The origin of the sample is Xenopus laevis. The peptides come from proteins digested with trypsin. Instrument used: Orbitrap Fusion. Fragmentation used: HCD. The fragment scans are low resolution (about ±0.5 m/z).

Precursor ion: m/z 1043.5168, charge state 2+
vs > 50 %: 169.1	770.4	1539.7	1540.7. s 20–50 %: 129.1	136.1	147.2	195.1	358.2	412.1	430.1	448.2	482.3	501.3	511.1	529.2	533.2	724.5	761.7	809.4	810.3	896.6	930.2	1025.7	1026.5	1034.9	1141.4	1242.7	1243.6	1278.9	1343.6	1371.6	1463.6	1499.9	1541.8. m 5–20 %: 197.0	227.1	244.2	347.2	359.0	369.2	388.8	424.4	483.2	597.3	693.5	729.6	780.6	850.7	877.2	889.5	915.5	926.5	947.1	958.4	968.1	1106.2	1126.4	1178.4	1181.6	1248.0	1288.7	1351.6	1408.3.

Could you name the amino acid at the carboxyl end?
R (arginine).

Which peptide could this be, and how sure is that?
SGDSTVPVTNCVSDISHLVR
Reliability: 0.99

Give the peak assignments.
1539.7: y14+; 770.4: y14++; 1540.7: y14+ iso1; 1034.9: precursor-H2O++; 1343.6: y12+; 1025.7: y9+; 448.2: b5+; 1242.7: y11+; 430.1: b5-H2O+; 529.2: b6-H2O+; 1026.5: y9+ iso1; 724.5: y6+; 958.4: b10+; 347.2: b4+; 926.5: y8+; 369.2: y3-H2O+

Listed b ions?
b4, b5 and b10.

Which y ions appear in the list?
y6, y8, y9, y11, y12 and y14.

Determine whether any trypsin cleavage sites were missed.
None were missed.